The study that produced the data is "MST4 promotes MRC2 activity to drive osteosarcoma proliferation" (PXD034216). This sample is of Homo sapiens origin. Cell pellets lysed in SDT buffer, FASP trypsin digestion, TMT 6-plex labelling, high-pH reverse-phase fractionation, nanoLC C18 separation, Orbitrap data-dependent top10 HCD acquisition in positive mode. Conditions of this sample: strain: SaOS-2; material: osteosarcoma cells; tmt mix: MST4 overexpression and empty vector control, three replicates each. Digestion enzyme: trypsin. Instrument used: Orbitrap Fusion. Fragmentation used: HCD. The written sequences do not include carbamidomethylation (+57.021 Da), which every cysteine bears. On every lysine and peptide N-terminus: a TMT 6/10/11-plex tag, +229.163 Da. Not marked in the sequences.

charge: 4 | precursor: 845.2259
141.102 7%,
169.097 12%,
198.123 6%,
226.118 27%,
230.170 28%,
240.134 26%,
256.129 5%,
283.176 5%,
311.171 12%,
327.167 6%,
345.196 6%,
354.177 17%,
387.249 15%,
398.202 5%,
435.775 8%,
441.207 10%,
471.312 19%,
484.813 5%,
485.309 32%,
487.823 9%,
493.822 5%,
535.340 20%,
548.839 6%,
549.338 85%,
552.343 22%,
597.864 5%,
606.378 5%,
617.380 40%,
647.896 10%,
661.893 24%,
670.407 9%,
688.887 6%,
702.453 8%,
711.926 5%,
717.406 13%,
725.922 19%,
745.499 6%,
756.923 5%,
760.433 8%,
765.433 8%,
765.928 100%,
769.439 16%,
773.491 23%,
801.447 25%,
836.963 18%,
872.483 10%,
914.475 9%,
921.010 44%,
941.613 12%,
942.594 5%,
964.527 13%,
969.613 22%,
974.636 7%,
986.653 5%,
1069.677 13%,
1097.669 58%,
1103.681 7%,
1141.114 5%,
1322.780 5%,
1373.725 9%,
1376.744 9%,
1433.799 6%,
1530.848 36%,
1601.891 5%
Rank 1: DKAPVQPQQSPAAAPGGTDEKPSGK (0.99)
Modifications: only the fixed ones
Chemical formula: C136[13C]16H249N35[15N]4O46
Calculated mass: 3376.8762 Da
Bond coverage: 19 of 24
Precursor neutral mass: 3376.874 Da
Order not fixed by the main ion series: G17-D19, P22-K25
Identified fragments:
141.102 7% internal-AP-CO,
169.097 12% internal-AP,
198.123 6% internal-QP-CO,
226.118 27% internal-QP,
230.170 28% cleaved tag,
240.134 26% internal-PAA,
256.129 5% internal-SPA,
283.176 5% n/a,
311.171 12% internal-PAAA,
327.167 6% internal-SPAA,
345.196 6% b1,
354.177 17% internal-QPQ,
387.249 15% b3++,
398.202 5% n/a,
435.775 8% b4++,
441.207 10% internal-PQQS,
471.312 19% n/a,
484.813 5% n/a,
485.309 32% b5++,
487.823 9% y5++,
493.822 5% n/a,
535.340 20% n/a,
548.839 6% n/a,
549.338 85% b6++,
552.343 22% y6++,
597.864 5% b7++,
606.378 5% n/a,
617.380 40% y4,
647.896 10% n/a,
661.893 24% b8++,
670.407 9% n/a,
688.887 6% y9++,
702.453 8% b2,
711.926 5% n/a,
717.406 13% y10++,
725.922 19% b9++,
745.499 6% a3,
756.923 5% y11-H2O++,
760.433 8% b10-H2O++,
765.433 8% n/a,
765.928 100% y11++,
769.439 16% b10++,
773.491 23% b3,
801.447 25% y12++,
836.963 18% y13++,
872.483 10% y14++,
914.475 9% n/a,
921.010 44% y15++,
941.613 12% a5,
942.594 5% n/a,
964.527 13% y16++,
969.613 22% b5,
974.636 7% y5,
986.653 5% n/a,
1069.677 13% a6,
1097.669 58% b6,
1103.681 7% y6,
1141.114 5% y19++,
1322.780 5% b8,
1373.725 9% n/a,
1376.744 9% n/a,
1433.799 6% y10,
1530.848 36% y11,
1601.891 5% y12